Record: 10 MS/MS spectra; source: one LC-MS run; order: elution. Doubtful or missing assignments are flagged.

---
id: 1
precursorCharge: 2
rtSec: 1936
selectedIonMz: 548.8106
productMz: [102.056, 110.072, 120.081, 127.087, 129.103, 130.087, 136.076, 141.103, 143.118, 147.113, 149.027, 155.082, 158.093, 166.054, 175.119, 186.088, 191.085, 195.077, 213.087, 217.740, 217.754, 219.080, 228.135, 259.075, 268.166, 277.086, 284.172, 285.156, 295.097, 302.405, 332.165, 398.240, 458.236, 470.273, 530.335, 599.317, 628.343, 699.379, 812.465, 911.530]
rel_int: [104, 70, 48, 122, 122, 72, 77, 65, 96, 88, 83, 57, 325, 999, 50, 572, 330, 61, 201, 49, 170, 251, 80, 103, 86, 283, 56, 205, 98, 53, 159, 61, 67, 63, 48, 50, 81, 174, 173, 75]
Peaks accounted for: 147.113 y1 +K, 284.172 y2 +H, 458.236 y4 +SS, 628.343 y6 +AV, 699.379 y7 +A, 812.465 y8 +L, 911.530 y9 +V, 186.088 b2 +(+57.02)-GA, 285.156 b3 +V, 398.240 b4 +L, 129.103 y1-H2O, 130.087 y1-NH3, 158.093 a2, 110.072 immonium H
Sequence: (+57.02)-GAVLAAVSSHK
Confidence: moderate, 70%
Lower-ranked matches: another sequence or form - very low, 30%
Measured neutral mass: 1095.607 Da

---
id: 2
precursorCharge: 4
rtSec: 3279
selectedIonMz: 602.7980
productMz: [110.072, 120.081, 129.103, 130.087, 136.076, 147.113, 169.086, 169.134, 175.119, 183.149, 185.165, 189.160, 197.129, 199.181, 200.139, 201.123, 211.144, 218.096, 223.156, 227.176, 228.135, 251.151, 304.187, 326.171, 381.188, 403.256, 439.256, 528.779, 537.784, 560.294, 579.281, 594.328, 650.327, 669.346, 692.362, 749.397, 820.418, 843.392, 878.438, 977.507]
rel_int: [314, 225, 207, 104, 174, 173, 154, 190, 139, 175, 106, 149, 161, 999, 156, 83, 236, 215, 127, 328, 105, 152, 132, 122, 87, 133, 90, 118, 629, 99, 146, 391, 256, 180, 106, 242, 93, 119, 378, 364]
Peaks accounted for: 147.113 y1 +K, 843.392 y7, 227.176 b2 +II, 304.187 b6^2+, 129.103 y1-H2O, 130.087 y1-NH3, 200.139 y2-H2O, 201.123 y2-NH3, 692.362 y6-CH4SO, 199.181 a2, 381.188 internal ATAH, 110.072 immonium H, 136.076 immonium Y
Sequence: IIATAHIK(+114.04)C(+57.02)EDPTSYM(+15.99)EVAK as its M+1 isotope
Confidence: low, 60%
Lower-ranked matches: another sequence or form - low, 40%
Measured neutral mass: 2407.163 Da (M+1 peak)

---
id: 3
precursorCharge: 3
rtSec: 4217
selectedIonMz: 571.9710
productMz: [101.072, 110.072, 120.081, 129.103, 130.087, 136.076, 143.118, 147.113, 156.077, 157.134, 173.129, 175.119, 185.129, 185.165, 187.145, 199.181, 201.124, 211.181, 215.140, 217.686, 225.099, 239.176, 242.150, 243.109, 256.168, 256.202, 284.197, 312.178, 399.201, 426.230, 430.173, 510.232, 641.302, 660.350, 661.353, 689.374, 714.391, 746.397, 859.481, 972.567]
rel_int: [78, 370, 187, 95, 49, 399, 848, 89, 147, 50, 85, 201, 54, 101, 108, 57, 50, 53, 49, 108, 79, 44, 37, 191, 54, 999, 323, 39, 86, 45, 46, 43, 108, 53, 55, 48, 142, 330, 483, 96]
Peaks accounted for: 156.077 y1 +H, 243.109 y2 +S, 399.201 y4 +GV, 641.302 y6 +NQ, 225.099 y2-H2O, 510.232 y5-NH3, 185.165 a2, 101.072 immonium Q, 110.072 immonium H, 136.076 immonium Y
Sequence: VLQQTLNYINQGVSH
Confidence: moderate, 80%
Lower-ranked matches: another sequence or form - very low, 20%
Measured neutral mass: 1712.891 Da

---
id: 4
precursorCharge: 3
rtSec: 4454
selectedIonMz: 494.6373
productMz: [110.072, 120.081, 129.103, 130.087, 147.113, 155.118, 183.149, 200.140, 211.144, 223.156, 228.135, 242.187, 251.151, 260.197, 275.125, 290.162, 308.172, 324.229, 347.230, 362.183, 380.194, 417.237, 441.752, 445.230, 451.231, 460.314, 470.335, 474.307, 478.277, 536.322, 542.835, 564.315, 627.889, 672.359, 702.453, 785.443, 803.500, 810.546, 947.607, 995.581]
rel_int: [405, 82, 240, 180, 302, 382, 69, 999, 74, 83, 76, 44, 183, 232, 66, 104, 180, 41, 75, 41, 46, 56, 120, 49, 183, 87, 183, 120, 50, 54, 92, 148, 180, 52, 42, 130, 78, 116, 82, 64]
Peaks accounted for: 147.113 y1 +K, 260.197 y2 +L, 470.335 y4 +PI, 810.546 y8, 947.607 y9 +H, 474.307 y9^2+, 542.835 y10^2+ +H, 627.889 y12^2+ +GI, 228.135 b2 +(+57.02)-GI, 672.359 b6, 129.103 y1-H2O, 130.087 y1-NH3, 242.187 y2-H2O, 200.140 a2, 183.149 internal LP-CO, 211.144 internal LP, 223.156 internal IH-CO, 251.151 internal IH, 275.125 internal HH, 308.172 internal GIH, 324.229 internal LLP, 445.230 internal GIHH, 110.072 immonium H
Sequence: (+57.02)-GIGIHHGGLLPILK
Confidence: moderate, 70%
Lower-ranked matches: another sequence or form - very low, 30%
Measured neutral mass: 1480.890 Da

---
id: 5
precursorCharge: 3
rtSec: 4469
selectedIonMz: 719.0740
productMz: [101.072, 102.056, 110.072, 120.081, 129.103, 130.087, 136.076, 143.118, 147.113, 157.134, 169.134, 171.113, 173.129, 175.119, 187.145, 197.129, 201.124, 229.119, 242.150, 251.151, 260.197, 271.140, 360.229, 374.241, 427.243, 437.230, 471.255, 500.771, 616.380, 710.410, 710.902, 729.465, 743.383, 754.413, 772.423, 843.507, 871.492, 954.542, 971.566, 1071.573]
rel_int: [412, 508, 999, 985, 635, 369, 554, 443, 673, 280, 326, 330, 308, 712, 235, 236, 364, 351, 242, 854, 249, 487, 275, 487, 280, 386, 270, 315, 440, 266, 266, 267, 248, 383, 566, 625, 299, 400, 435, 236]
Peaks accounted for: 147.113 y1 +K, 260.197 y2 +L, 374.241 y3 +N, 616.380 y4 +K(+114.04), 729.465 y5 +L, 843.507 y6 +N, 971.566 y7 +Q, 471.255 b3 +IK(+114.04)D, 772.423 b6 +LST, 871.492 b7 +V, 500.771 b8^2+ +E, 1071.573 b9 +A, 129.103 y1-H2O, 130.087 y1-NH3, 954.542 y7-NH3, 754.413 b6-H2O, 427.243 b7-H2O^2+, 101.072 immonium Q, 102.056 immonium E
Sequence: IK(+114.04)DLSTVEALQNLK(+114.04)NLK
Confidence: moderate, 70%
Lower-ranked matches: another sequence or form - very low, 30%
Measured neutral mass: 2154.200 Da

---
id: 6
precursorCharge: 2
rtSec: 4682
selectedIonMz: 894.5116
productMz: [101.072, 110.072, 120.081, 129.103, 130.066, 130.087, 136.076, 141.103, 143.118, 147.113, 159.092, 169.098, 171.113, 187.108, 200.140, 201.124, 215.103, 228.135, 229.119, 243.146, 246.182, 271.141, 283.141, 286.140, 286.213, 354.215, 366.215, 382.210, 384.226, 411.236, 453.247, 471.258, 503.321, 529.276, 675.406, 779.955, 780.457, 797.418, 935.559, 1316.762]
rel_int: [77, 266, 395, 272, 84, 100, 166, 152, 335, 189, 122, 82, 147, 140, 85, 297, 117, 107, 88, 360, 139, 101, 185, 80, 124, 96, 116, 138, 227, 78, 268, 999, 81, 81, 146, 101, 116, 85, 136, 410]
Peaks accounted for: 147.113 y1 +K, 246.182 y2 +V, 503.321 y5 +TGV, 675.406 y7 +TA, 935.559 y9 +FI, 1316.762 y13, 779.955 y14^2+ +K(+114.04), 229.119 b2 +DI, 471.258 b3 +K(+114.04), 129.103 y1-H2O, 130.087 y1-NH3, 453.247 b3-H2O, 201.124 a2, 141.103 internal PA-CO, 169.098 internal PA, 283.141 internal PAN, 382.210 internal PANV, 411.236 internal K(+114.04)PA, 529.276 internal PANVF, 120.081 immonium F, 780.457 y14^2+ isotope
Sequence: DIK(+114.04)PANVFITATGVVK as its M+1 isotope
Confidence: high, 90%
Modified residues: a diglycine remnant of ubiquitin on K3
Measured neutral mass: 1787.009 Da (M+1 peak)

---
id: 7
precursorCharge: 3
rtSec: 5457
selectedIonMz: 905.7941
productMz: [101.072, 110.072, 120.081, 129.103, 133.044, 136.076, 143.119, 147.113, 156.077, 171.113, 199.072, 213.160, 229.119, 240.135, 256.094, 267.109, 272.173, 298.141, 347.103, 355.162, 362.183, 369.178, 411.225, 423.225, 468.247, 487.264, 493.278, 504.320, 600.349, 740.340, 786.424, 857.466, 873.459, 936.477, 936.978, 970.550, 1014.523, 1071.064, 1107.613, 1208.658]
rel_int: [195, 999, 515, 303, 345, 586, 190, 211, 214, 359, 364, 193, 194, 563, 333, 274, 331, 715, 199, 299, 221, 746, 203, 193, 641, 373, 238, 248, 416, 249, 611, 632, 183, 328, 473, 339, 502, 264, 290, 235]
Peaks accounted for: no assignments
Sequence: not identified
Measured neutral mass: 2714.360 Da

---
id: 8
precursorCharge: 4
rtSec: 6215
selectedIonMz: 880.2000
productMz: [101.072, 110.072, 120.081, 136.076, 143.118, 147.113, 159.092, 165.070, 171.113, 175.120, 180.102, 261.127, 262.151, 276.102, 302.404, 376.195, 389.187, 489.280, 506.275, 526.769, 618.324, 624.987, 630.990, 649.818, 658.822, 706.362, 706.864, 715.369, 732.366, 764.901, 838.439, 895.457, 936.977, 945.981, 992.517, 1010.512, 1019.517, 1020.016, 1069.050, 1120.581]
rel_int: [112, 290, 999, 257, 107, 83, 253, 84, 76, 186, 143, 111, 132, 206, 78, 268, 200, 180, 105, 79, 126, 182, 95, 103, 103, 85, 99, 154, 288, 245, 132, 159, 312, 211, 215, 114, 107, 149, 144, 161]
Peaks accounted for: 175.120 y1 +R, 262.151 y2 +S, 376.195 y3 +N, 489.280 y4 +I, 618.324 y5 +E, 732.366 y6 +N, 992.517 y8 +LF, 1120.581 y9 +Q, 506.275 b5, 526.769 b10^2+, 658.822 b12^2+ +YT, 715.369 b13^2+ +I, 764.901 b14^2+ +V, 838.439 b15^2+ +F, 895.457 b16^2+ +N, 945.981 b17^2+ +T, 630.990 b17^3+, 1019.517 b18^2+ +F, 1069.050 b19^2+ +V, 649.818 b12-H2O^2+, 706.362 b13-H2O^2+, 936.977 b17-H2O^2+, 1010.512 b18-H2O^2+, 261.127 internal LM(+15.99), 276.102 internal M(+15.99)Q, 389.187 internal LM(+15.99)Q, 101.072 immonium Q, 110.072 immonium H, 120.081 immonium F, 136.076 immonium Y, 706.864 b13-H2O^2+ isotope, 1020.016 b18^2+ isotope
Sequence: APLHSPPSQHYTIVFNTFVLM(+15.99)QLFNEINSR as its M+1 isotope
Confidence: very high, 99%
Modified residues: oxidation on M21
Measured neutral mass: 3516.771 Da (M+1 peak)

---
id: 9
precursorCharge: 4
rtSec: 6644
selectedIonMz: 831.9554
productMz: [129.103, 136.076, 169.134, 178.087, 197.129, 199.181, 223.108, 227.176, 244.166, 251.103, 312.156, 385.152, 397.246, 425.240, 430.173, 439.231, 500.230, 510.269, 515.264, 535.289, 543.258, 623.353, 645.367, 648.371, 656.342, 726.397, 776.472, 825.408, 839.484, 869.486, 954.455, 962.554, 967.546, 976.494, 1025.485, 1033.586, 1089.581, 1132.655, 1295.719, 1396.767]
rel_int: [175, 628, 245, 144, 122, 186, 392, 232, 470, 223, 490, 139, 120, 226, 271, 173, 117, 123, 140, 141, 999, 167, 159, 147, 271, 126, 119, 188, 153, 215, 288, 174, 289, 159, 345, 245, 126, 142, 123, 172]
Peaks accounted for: 244.166 y2 +PK, 535.289 y5 +SGF, 648.371 y6 +I, 776.472 y7 +K, 962.554 y8 +W, 1033.586 y9 +A, 1132.655 y10 +V, 1295.719 y11 +Y, 1396.767 y12 +T, 869.486 y15^2+ +DIL, 967.546 y17^2+ +PV, 645.367 y17^3+, 251.103 b2 +YS, 976.494 b8, 1089.581 b9 +I, 129.103 y1-H2O, 223.108 a2, 169.134 internal PV-CO, 197.129 internal PV, 199.181 internal LL-CO, 227.176 internal LL, 312.156 internal PVD, 425.240 internal PVDI, 500.230 internal PNC(+57.02)K, 726.397 internal PNC(+57.02)KLL, 136.076 immonium Y
Sequence: YSPNC(+57.02)KLLIVSNPVDILTYVAWKISGFPK as its M+2 isotope
Confidence: high, 95%
Modified residues: carbamidomethylation on C5
Measured neutral mass: 3323.792 Da (M+2 peak)

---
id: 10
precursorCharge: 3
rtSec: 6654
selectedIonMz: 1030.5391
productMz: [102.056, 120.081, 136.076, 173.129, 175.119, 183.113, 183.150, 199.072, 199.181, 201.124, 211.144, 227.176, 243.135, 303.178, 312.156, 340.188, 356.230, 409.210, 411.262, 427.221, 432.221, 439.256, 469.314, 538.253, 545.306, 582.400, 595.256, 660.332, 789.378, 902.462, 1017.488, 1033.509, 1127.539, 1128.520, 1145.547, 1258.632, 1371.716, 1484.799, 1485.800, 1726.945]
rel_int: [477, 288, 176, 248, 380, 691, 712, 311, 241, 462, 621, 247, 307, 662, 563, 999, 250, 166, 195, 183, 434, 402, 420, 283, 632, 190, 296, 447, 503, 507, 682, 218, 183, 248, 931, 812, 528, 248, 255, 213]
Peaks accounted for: 175.119 y1 +R, 303.178 y2 +Q, 432.221 y3 +E, 545.306 y4 +I, 660.332 y5 +D, 789.378 y6 +E, 902.462 y7 +L, 1017.488 y8 +D, 1145.547 y9 +Q, 1258.632 y10 +I, 1371.716 y11 +L, 1484.799 y12 +L, 1726.945 y13 +K(+114.04), 201.124 b2 +LS, 427.221 b4 +EP, 1127.539 y9-H2O, 1128.520 y9-NH3, 183.113 b2-H2O, 312.156 b3-H2O, 409.210 b4-H2O, 173.129 a2, 183.150 internal PL-CO, 199.181 internal LL-CO, 211.144 internal PL, 227.176 internal LL, 243.135 internal LE, 340.188 internal EPL, 356.230 internal K(+114.04)L, 439.256 internal PLEV, 469.314 internal K(+114.04)LL, 582.400 internal K(+114.04)LLI, 102.056 immonium E, 120.081 immonium F, 1485.800 y12 isotope
Sequence: LSEPLEVSFM(+15.99)NVK(+114.04)LLIQDLEDIEQR as its M+1 isotope
Confidence: very high, 98%
Modified residues: oxidation on M10 and a diglycine remnant of ubiquitin on K13
Measured neutral mass: 3088.595 Da (M+1 peak)

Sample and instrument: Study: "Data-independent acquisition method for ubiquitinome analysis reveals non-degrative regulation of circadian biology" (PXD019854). Sample origin: Homo sapiens. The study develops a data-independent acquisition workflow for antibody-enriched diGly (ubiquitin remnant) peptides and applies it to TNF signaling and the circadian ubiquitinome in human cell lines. Experimental condition: strain: U2OS; material: cells; treatment: MG132 (proteasome inhibitor); dose: 10 µM; time: 4 h; medium: DMEM with 10% fetal bovine serum; extract: diGly (K-ε-GG) antibody enrichment; fraction: pool P1. Cleaved with trypsin. Tandem mass spectra were obtained on Q Exactive by means of HCD fragmentation.